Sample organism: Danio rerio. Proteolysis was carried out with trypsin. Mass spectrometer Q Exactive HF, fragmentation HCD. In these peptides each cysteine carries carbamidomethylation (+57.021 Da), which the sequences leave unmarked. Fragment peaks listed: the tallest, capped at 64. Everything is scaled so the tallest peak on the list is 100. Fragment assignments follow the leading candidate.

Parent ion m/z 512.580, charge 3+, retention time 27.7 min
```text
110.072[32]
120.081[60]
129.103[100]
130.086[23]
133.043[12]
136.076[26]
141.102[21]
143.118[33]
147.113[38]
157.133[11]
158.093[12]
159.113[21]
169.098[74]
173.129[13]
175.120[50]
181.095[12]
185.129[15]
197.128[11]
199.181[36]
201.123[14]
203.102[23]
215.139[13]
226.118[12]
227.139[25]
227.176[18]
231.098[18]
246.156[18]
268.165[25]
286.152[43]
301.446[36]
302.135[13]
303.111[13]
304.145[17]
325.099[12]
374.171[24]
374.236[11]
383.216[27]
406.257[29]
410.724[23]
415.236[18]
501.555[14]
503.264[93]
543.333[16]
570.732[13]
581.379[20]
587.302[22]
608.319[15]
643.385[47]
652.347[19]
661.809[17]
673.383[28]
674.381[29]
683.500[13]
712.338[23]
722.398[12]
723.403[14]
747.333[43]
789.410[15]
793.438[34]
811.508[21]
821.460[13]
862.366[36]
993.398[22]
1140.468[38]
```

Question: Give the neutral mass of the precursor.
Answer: Subtract 1.00728 from the m/z and multiply the result by 3: 1534.718 Da.

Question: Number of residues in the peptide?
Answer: It has 13 residues.

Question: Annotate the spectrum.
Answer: 175.120 y1, 246.156 y2, 383.216 y3, 587.302 y5, 747.333 y6, 374.171 y6++, 862.366 y7, 993.398 y8, 1140.468 y9, 570.732 y9++, 543.333 b5, 674.381 b6, 789.410 b7, 158.093 y1-NH3, 268.165 int(PAV), 415.236 int(PAVF), 110.072 immonium H, 120.081 immonium F, 133.043 immonium C(cam)

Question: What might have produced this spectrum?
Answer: KPAVFMDCGFHAR (prob. 0.99)